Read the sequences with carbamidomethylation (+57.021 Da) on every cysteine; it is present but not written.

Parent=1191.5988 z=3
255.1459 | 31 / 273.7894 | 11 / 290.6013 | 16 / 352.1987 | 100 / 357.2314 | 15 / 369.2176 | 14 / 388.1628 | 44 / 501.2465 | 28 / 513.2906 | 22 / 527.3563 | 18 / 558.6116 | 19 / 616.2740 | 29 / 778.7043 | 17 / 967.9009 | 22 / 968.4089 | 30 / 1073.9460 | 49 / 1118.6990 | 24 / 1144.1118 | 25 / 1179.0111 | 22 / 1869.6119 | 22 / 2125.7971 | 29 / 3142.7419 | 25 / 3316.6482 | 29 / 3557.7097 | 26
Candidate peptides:
1. YSHIDMGGCSGDHPSVSFPNPLVTLVAGLVLPHV (confidence 60%)
Ion assignments: 255.1459 -> y2 | 352.1987 -> y3 | 1118.6990 -> y11 | 388.1628 -> b3 | 501.2465 -> b4 | 616.2740 -> b5 | 967.9009 -> b18++ | 968.4089 -> b18++ isotope

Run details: The protease used was trypsin. Fragmentation: HCD.